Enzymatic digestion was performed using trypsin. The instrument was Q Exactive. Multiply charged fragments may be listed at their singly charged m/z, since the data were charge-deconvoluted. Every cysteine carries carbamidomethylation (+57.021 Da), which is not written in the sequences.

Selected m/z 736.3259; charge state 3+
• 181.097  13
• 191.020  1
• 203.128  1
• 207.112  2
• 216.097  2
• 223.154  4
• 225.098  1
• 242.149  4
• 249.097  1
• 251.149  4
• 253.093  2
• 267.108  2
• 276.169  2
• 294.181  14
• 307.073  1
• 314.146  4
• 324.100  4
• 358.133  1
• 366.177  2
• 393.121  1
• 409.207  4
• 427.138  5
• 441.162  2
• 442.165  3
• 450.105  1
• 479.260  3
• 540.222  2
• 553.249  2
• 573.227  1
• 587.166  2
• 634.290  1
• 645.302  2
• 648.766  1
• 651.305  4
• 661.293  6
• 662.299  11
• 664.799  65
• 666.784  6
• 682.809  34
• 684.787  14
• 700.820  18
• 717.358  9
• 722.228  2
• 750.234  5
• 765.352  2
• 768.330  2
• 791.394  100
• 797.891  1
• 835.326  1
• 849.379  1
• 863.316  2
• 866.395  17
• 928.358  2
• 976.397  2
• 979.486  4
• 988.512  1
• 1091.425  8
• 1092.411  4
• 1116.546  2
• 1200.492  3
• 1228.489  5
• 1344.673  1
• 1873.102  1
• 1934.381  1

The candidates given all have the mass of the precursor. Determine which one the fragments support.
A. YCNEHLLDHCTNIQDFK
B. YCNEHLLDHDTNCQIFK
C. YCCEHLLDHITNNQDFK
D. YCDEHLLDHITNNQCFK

C
The b and y ions that match come to 3 for A, 2 for B, 15 for C and 2 for D.

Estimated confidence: very strong, 99%
Fragment matches:
294.181: y2
409.207: y3
651.305: y5
765.352: y6
866.395: y7
979.486: y8
1116.546: y9
1344.673: y11
797.891: y13 2+
324.100: b2
750.234: b5
863.316: b6
976.397: b7
1091.425: b8
1228.489: b9
276.169: y2-H2O
634.290: y5-NH3
849.379: y7-NH3
835.326: a6
1200.492: a9